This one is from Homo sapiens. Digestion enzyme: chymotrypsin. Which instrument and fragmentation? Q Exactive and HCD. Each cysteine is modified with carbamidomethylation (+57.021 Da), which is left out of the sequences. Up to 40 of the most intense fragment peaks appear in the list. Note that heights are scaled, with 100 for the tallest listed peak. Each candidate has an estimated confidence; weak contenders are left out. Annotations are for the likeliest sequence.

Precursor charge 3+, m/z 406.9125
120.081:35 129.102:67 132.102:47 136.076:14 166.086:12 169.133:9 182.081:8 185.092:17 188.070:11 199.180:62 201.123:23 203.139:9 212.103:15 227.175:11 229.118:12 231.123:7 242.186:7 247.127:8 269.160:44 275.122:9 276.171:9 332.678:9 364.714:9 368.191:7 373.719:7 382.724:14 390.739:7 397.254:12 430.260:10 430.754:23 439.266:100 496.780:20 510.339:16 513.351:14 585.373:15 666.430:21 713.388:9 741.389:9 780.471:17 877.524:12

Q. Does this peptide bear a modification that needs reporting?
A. Negative.

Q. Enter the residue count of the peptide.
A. Its length is 11 residues.

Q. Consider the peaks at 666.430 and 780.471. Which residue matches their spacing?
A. With a residue mass of 114.043, asparagine (N) matches the gap of 114.041.

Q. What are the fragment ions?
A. y(1) = 132.102; a(2) = 199.180; int ID-CO = 201.123; int PN = 212.103; b(2) = 227.175; int ID = 229.118; int IK = 242.186; y(2) = 269.160; int PNGV = 368.191; y(7)++ = 390.739; y(3) = 397.254; y(8)-NH3++ = 430.754; y(8)++ = 439.266; y(9)++ = 496.780; y(4) = 510.339; y(6) = 666.430; y(7) = 780.471; y(8) = 877.524

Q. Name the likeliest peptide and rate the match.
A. {"IIDPNGVIKHL": "99%"}

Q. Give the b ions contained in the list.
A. b2.